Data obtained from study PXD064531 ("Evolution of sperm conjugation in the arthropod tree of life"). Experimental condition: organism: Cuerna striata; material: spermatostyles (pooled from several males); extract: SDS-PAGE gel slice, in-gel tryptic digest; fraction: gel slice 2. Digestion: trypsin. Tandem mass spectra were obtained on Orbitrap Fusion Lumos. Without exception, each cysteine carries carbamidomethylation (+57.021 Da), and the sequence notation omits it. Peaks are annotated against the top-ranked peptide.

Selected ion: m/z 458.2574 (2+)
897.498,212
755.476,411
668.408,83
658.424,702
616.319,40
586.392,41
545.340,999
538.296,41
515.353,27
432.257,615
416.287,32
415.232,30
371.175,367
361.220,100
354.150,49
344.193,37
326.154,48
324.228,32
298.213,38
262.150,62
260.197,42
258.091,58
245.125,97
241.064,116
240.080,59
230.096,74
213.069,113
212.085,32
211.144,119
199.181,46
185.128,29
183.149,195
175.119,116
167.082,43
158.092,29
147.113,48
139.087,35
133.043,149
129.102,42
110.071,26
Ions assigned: a1+ = 133.043, y1-NH3+ = 158.092, y1+ = 175.119, int PI-CO = 183.149, int IA = 185.128, int PI = 211.144, a2+ = 230.096, b2-H2O+ = 240.080, y2-NH3+ = 245.125, b2+ = 258.091, y2+ = 262.150, int IIA = 298.213, int PII = 324.228, y3-NH3+ = 344.193, y3+ = 361.220, b3+ = 371.175, y4-NH3+ = 415.232, y4+ = 432.257, y5+ = 545.340, y6+ = 658.424, y7+ = 755.476
Sequence: CPIIAVSR
Confidence: 99%
Other candidates: n/a
Modified residues: only the fixed ones | Theoretical neutral mass: 914.5008 Da | Intensity explained: 79% | Cleavages seen: 7 of 7 | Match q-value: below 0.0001 | Observed mass: 914.500 Da | Order not shown by the fragments: none